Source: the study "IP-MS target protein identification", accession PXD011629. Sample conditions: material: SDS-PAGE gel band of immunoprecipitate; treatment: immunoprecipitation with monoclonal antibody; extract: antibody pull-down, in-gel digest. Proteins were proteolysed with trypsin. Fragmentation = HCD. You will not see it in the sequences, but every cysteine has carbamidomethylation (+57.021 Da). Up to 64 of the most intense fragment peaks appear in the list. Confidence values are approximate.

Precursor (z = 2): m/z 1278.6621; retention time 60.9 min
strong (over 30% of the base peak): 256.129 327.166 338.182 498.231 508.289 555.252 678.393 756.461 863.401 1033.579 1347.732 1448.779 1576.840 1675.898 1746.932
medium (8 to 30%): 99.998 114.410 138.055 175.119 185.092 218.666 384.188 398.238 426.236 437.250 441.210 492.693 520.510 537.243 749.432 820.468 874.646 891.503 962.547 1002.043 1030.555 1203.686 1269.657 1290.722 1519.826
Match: [Acetyl]-AAAAGGGGPGTAVGATGSGIAAAAAGLAVYR
Reliability: very strong, 99%
Theoretical neutral mass: 2555.3092 Da
Mass error: +0.2 ppm
Matched intensity: 82%
Cleavages seen: 24 of 30
Protein match: SWI/SNF complex subunit SMARCC1 (SMARCC1, Q92922)
Position in protein: 2-32
Organism: Homo sapiens
Residues whose order the peaks leave open: A1-A2, P9-A12, G19-I20, G26-L27
Ions assigned:
ion	m/z
y18	1576.84
y15	1347.73
b8	555.25
y11	1033.58
b3	256.13
y16	1448.78
y19	1675.90
b7	498.23
b4	327.17
y4	508.29
y6	678.39
b12-H2O	863.40
y2	338.18
b5	384.19
y8	820.47
y7	749.43
y3	437.25
y9	891.50
b8-H2O	537.24
y13	1203.69
b6	441.21
y1	175.12
y17	1519.83
y10	962.55
precursor-H2O²⁺	1269.66
b2	185.09
y14	1290.72
int(PGTAV)	426.24